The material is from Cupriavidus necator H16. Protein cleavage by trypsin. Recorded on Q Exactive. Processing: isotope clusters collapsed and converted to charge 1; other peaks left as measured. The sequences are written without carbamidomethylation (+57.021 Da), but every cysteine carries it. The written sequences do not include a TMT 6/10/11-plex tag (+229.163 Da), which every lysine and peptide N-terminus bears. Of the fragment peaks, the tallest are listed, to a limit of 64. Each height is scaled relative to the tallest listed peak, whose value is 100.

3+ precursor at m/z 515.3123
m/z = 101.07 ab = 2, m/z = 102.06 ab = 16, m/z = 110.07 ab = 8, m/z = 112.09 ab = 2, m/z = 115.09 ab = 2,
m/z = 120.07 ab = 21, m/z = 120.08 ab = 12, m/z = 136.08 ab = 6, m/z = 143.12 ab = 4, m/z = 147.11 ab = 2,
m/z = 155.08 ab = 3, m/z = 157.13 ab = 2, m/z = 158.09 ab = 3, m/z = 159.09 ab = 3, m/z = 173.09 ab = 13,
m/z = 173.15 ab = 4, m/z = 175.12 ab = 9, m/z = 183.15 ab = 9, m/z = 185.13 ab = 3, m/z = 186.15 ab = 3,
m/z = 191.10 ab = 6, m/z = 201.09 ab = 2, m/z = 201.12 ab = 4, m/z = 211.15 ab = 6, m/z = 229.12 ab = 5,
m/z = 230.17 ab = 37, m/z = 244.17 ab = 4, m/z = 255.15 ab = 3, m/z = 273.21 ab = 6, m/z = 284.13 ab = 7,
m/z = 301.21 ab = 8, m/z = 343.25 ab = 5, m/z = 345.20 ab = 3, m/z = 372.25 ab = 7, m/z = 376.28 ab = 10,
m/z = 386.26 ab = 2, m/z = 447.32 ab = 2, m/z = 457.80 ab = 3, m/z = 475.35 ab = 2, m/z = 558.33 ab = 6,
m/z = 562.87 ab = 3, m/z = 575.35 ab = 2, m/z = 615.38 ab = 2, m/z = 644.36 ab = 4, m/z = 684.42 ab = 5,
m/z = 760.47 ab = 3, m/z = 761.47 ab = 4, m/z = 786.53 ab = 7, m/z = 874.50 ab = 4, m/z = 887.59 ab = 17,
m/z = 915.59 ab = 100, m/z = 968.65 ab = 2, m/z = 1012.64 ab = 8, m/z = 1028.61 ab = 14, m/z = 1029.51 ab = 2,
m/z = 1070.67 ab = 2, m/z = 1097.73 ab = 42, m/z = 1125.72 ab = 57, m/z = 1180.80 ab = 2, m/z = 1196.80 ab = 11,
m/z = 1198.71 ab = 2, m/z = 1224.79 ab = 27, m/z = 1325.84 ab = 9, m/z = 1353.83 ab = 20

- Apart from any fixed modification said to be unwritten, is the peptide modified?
  Nope.

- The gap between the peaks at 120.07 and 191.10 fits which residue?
  The two peaks differ by 71.03; this matches alanine (A), residue mass 71.04.

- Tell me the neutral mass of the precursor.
  Mass (neutral) 1542.915 Da, computed as (m/z − 1.00728) × 3.

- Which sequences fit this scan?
  AAWKPIVEAT
Probability correct: 99%

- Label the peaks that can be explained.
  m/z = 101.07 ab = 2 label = ?, m/z = 102.06 ab = 16 label = y1-H2O, m/z = 110.07 ab = 8 label = ?, m/z = 112.09 ab = 2 label = ?, m/z = 115.09 ab = 2 label = ?,
m/z = 120.07 ab = 21 label = y1, m/z = 120.08 ab = 12 label = ?, m/z = 136.08 ab = 6 label = ?, m/z = 143.12 ab = 4 label = ?, m/z = 147.11 ab = 2 label = ?,
m/z = 155.08 ab = 3 label = ?, m/z = 157.13 ab = 2 label = ?, m/z = 158.09 ab = 3 label = ?, m/z = 159.09 ab = 3 label = imm. W, m/z = 173.09 ab = 13 label = y2-H2O,
m/z = 173.15 ab = 4 label = ?, m/z = 175.12 ab = 9 label = ?, m/z = 183.15 ab = 9 label = int(PI-CO), m/z = 185.13 ab = 3 label = ?, m/z = 186.15 ab = 3 label = ?,
m/z = 191.10 ab = 6 label = y2, m/z = 201.09 ab = 2 label = int(EA), m/z = 201.12 ab = 4 label = int(VE-CO), m/z = 211.15 ab = 6 label = int(PI), m/z = 229.12 ab = 5 label = int(VE),
m/z = 230.17 ab = 37 label = intact tag, m/z = 244.17 ab = 4 label = ?, m/z = 255.15 ab = 3 label = ?, m/z = 273.21 ab = 6 label = a1, m/z = 284.13 ab = 7 label = ?,
m/z = 301.21 ab = 8 label = b1, m/z = 343.25 ab = 5 label = ?, m/z = 345.20 ab = 3 label = ?, m/z = 372.25 ab = 7 label = b2, m/z = 376.28 ab = 10 label = ?,
m/z = 386.26 ab = 2 label = ?, m/z = 447.32 ab = 2 label = ?, m/z = 457.80 ab = 3 label = ?, m/z = 475.35 ab = 2 label = ?, m/z = 558.33 ab = 6 label = b3,
m/z = 562.87 ab = 3 label = ?, m/z = 575.35 ab = 2 label = ?, m/z = 615.38 ab = 2 label = ?, m/z = 644.36 ab = 4 label = ?, m/z = 684.42 ab = 5 label = ?,
m/z = 760.47 ab = 3 label = ?, m/z = 761.47 ab = 4 label = ?, m/z = 786.53 ab = 7 label = ?, m/z = 874.50 ab = 4 label = ?, m/z = 887.59 ab = 17 label = a4,
m/z = 915.59 ab = 100 label = b4, m/z = 968.65 ab = 2 label = ?, m/z = 1012.64 ab = 8 label = b5, m/z = 1028.61 ab = 14 label = ?, m/z = 1029.51 ab = 2 label = ?,
m/z = 1070.67 ab = 2 label = ?, m/z = 1097.73 ab = 42 label = a6, m/z = 1125.72 ab = 57 label = b6, m/z = 1180.80 ab = 2 label = ?, m/z = 1196.80 ab = 11 label = a7,
m/z = 1198.71 ab = 2 label = ?, m/z = 1224.79 ab = 27 label = b7, m/z = 1325.84 ab = 9 label = a8, m/z = 1353.83 ab = 20 label = b8

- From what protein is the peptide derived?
  Probable extra-cytoplasmic solute receptor (H16_A1883, Q0KAI7), residues 302 to 311.